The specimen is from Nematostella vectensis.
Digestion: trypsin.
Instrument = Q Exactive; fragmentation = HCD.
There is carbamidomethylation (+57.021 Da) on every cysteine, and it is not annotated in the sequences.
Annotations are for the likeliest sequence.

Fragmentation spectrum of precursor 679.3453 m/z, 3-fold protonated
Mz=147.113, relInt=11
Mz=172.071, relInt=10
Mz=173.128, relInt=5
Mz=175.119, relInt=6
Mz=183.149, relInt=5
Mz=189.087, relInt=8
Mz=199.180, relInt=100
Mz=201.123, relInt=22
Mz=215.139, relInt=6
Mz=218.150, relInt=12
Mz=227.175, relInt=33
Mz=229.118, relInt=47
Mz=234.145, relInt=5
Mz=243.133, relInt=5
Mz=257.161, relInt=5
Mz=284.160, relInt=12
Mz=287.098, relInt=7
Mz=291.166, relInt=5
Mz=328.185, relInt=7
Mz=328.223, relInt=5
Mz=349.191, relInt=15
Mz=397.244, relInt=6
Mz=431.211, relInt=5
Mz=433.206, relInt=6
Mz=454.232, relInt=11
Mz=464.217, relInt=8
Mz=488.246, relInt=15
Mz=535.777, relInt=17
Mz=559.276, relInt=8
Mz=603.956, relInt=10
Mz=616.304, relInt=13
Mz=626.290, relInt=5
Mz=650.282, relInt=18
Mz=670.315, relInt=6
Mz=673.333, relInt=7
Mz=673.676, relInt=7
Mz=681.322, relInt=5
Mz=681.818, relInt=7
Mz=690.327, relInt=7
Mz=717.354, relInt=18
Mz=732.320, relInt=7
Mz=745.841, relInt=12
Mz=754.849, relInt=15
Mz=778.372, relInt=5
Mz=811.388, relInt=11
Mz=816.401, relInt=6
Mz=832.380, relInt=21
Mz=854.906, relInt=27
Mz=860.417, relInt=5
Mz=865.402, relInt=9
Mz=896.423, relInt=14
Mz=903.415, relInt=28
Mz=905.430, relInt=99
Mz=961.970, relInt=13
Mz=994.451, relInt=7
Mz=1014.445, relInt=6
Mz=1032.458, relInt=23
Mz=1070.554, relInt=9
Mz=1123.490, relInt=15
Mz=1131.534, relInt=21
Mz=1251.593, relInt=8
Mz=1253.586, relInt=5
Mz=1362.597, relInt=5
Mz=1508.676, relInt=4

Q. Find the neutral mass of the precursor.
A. Neutral mass = 3 × (m/z − 1.00728) = 2035.014 Da.

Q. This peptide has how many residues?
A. The peptide has 18 residues.

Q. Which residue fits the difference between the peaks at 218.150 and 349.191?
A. Observed 131.041, residue mass 131.040, matched to methionine (M).

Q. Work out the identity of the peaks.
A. 147.113 y1, 189.087 int TS, 199.180 a2, 201.123 y2-NH3, 215.139 int IT, 218.150 y2, 227.175 b2, 243.133 int IE, 257.161 int QK, 328.223 b3, 349.191 y3, 397.244 b4-H2O, 431.211 int TSIE, 433.206 y8 2+, 464.217 y4, 603.956 y16 3+, 650.282 y6, 673.676 parent-NH3 3+, 681.322 y12-H2O 2+, 681.818 y12-NH3 2+, 690.327 y12 2+, 745.841 y13-H2O 2+, 754.849 y13 2+, 778.372 y7, 811.388 y14 2+, 854.906 y15 2+, 865.402 y8, 896.423 y16-H2O 2+, 905.430 y16 2+, 961.970 y17 2+, 994.451 y9, 1123.490 y10, 1251.593 y11, 1508.676 y13

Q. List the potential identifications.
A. IITSIEQKEESKGEDMAK (near certain, 99%)